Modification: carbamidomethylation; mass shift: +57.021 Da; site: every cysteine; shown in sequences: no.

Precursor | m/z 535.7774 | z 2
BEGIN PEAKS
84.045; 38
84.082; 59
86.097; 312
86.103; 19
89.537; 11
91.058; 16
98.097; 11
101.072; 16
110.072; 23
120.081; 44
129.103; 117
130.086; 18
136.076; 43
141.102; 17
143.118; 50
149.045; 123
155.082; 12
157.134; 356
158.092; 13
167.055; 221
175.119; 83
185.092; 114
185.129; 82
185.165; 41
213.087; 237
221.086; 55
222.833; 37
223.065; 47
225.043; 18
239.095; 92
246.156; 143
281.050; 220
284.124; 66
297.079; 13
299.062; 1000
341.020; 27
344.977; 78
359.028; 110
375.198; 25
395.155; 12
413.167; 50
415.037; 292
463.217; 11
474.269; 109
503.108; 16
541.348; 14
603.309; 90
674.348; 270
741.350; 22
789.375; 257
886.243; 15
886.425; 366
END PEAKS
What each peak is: imm. E-H2O at 84.05, imm. L/I at 86.10, a2 at 157.13, y1-NH3 at 158.09, y1 at 175.12, b2 at 185.13, y2 at 246.16, internal-PDA at 284.12, y3 at 375.20, internal-PDAE at 413.17, y4 at 474.27, y5 at 603.31, y6 at 674.35, y7 at 789.38, y8 at 886.43
Suggested sequence: ALPDAEVEAR
Match confidence: near certain, 99%
Theoretical neutral mass: 1069.5404 Da
Species: Verticillium dahliae
Residues the ladder does not order: A1-L2

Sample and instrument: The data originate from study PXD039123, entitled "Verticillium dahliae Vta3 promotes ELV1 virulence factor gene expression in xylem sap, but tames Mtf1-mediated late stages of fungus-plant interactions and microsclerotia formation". Sample organism: Verticillium dahliae JR2. Conditions of this sample: strain: JR2; material: mycelium; medium: potato dextrose medium; time: 5 days growth; extract: GFP-Trap pull-down eluate. The proteins underwent trypsin digestion. MS instrument: Q Exactive HF. Fragments with a clear isotope pattern were recalculated as singly charged ions.